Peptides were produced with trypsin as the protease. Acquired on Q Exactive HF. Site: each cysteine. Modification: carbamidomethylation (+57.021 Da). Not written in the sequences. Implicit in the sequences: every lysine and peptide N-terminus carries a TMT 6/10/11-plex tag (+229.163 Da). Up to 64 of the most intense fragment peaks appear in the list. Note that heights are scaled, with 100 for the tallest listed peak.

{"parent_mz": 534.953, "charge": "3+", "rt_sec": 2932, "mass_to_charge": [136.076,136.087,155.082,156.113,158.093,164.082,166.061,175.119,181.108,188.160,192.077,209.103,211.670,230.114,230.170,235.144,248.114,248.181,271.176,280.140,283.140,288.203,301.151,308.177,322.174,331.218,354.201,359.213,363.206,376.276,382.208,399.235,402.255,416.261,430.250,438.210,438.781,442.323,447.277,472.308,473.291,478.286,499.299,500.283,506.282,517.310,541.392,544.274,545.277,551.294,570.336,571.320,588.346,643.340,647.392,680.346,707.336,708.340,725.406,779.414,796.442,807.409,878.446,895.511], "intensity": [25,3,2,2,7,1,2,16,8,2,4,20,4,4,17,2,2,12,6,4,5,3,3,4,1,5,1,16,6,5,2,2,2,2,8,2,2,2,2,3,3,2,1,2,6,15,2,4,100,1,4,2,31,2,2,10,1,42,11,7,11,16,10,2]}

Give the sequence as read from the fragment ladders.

The precursor's neutral mass is 1601.837 Da, given m/z 534.953 and charge 3+.

Here is the y series, read from the C-terminus and starting from water plus a proton (19.018):
y1 175.119: +156.101 = R
y2 288.203: +113.084 = L/I
y3 416.261: +128.058 = Q
y4 517.310: +101.049 = T
y5 588.346: +71.036 = A
y6 725.406: +137.060 = H
y7 796.442: +71.036 = A
y8 895.511: +99.069 = V
Final y -> MH+: 707.33 = a gap that this step does not resolve

Stepping through the b ions from the N-terminus, beginning from a proton (1.007):
b1 359.213: +358.206 = E with the terminal +229.16
b2 430.250: +71.037 = A
b3 545.277: +115.027 = D
b4 708.340: +163.063 = Y
b5 807.409: +99.069 = V
b6 878.446: +71.037 = A

The matched sequence, EADYVAHATQLR, has a theoretical mass of 1601.836 Da. The ladders do not distinguish L from I.

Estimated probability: 99%
Marked peaks: 136.08 immonium Y | 158.09 y1-17 | 175.12 y1 | 181.11 int(AH-28) | 209.10 int(AH) | 230.11 int(TQ) | 230.17 cleaved tag | 271.18 y2-17 | 280.14 int(AHA) | 283.14 int(ATQ-18) | 288.20 y2 | 301.15 int(ATQ) | 331.22 a1 | 354.20 y6-18^2+ | 359.21 b1 | 363.21 y6^2+ | 399.24 y3-17 | 402.26 a2 | 416.26 y3 | 430.25 b2 | 438.21 int(HATQ) | 499.30 y4-18 | 500.28 y4-17 | 517.31 y4 | 545.28 b3 | 570.34 y5-18 | 571.32 y5-17 | 588.35 y5 | 680.35 a4 | 708.34 b4 | 725.41 y6 | 779.41 y7-17 | 796.44 y7 | 807.41 b5 | 878.45 b6 | 895.51 y8